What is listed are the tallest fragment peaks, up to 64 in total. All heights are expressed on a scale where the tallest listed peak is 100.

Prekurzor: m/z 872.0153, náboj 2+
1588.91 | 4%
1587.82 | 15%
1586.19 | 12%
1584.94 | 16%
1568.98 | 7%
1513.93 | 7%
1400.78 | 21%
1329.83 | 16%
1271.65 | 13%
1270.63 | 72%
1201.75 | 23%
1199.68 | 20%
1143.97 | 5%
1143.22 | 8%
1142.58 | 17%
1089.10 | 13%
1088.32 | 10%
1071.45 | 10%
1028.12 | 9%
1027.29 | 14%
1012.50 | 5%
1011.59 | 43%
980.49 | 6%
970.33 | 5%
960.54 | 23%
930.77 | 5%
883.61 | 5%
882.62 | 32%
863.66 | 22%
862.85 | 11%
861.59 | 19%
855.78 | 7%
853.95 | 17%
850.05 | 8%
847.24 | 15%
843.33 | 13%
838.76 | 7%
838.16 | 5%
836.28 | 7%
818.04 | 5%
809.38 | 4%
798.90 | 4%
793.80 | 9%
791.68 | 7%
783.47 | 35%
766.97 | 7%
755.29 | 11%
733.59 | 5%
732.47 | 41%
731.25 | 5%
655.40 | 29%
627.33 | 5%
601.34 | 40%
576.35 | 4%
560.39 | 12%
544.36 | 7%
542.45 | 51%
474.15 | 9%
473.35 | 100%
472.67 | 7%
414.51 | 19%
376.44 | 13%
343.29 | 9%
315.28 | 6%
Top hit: [+229.1629]-LAQLQVEMGAPK[+229.1629]
P(correct): 99%
Competing matches: none
Modified residues: a TMT 6/10/11-plex tag on the N-terminus and a TMT 6/10/11-plex tag on K12
Chemical formula: C72[13C]8H137N17[15N]2O21S
Share of listed intensity explained: 67%
Backbone bonds with an ion: 11 of 11
From protein: Kell blood group glycoprotein homolog (Kel, Q9EQF2)
Protein's organism: Mus musculus
Measured neutral mass: 1742.016 Da
Order not shown by the fragments: none
Identified fragments:
315.28: a1
343.29: b1
376.44: y1
414.51: b2
473.35: y2
542.45: b3
544.36: y3
601.34: y4
655.40: b4
732.47: y5
733.59: y5 13C
783.47: b5
861.59: y6
862.85: p-H2O^2
882.62: b6
883.61: b6 13C
960.54: y7
1011.59: b7
1012.50: b7 13C
1142.58: b8
1199.68: b9
1201.75: y9
1270.63: b10
1271.65: b10 13C
1329.83: y10
1400.78: y11

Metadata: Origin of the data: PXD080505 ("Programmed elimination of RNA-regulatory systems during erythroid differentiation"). The study covers Homo sapiens and Mus musculus. Conditions of this sample: material: sorted blood reticulocytes; method: TMT multiplexed, SPS-MS3 with FAIMS; fraction: BPRP fraction 01. Protease for the digest: trypsin. How were the ions fragmented? By CID. Fragment tolerance: 0.5 m/z.